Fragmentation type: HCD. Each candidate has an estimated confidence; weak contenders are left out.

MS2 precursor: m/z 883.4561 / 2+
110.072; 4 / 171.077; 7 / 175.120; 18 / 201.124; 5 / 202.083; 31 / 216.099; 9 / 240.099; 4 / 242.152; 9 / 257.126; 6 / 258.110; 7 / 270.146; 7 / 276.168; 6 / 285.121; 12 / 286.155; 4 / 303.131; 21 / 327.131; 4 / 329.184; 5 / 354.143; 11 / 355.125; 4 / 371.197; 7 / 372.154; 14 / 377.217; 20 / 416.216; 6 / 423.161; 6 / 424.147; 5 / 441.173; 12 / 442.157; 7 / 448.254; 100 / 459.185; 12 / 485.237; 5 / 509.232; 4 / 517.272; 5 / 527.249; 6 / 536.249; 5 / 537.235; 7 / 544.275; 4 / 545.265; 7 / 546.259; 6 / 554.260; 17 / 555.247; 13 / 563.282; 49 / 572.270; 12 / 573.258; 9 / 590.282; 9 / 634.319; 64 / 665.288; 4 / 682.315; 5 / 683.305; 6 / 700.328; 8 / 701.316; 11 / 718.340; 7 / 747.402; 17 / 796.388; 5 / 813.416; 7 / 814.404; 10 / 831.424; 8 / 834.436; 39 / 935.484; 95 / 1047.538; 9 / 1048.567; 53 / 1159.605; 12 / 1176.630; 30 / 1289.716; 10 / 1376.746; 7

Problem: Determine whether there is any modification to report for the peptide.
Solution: Yes, it carries deamidation on N13.

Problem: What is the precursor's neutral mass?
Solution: 1764.898 Da, calculated as (m/z − 1.00728) × 2.

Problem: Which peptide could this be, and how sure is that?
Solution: SNTSSLQITSIAN(+0.98)ATTR
Match confidence: 99%

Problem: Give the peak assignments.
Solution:
| m/z | ion |
|---|---|
| 175.120 | y1+ |
| 201.124 | int SL |
| 202.083 | b2+ |
| 216.099 | int NT |
| 242.152 | int LQ |
| 258.110 | int AN(+0.98)A |
| 276.168 | y2+ |
| 285.121 | b3-H2O+ |
| 303.131 | b3+ |
| 329.184 | int SLQ |
| 371.197 | int IAN(+0.98)A |
| 372.154 | b4-H2O+ |
| 377.217 | y3+ |
| 416.216 | int SSLQ |
| 448.254 | y4+ |
| 459.185 | b5-H2O+ |
| 545.265 | y5-H2O+ |
| 546.259 | y5-NH3+ |
| 563.282 | y5+ |
| 572.270 | b6-H2O+ |
| 573.258 | b6-NH3+ |
| 590.282 | b6+ |
| 634.319 | y6+ |
| 700.328 | b7-H2O+ |
| 701.316 | b7-NH3+ |
| 718.340 | b7+ |
| 747.402 | y7+ |
| 813.416 | b8-H2O+ |
| 814.404 | b8-NH3+ |
| 831.424 | b8+ |
| 834.436 | y8+ |
| 935.484 | y9+ |
| 1048.567 | y10+ |
| 1159.605 | y11-NH3+ |
| 1176.630 | y11+ |
| 1289.716 | y12+ |
| 1376.746 | y13+ |

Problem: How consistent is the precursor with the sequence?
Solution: We calculate m/z 883.4500, so the error is +6.9 ppm.

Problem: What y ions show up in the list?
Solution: y1, y2, y3, y4, y5, y6, y7, y8, y9, y10, y11, y12 and y13.

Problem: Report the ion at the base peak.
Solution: m/z 448.254 is assigned as y4+, that is, the last 4 residues (ATTR), charge 1+.

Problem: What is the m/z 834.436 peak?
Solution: The annotation at m/z 834.436 is y8+, which stands for the last 8 residues (SIANATTR), charge 1+.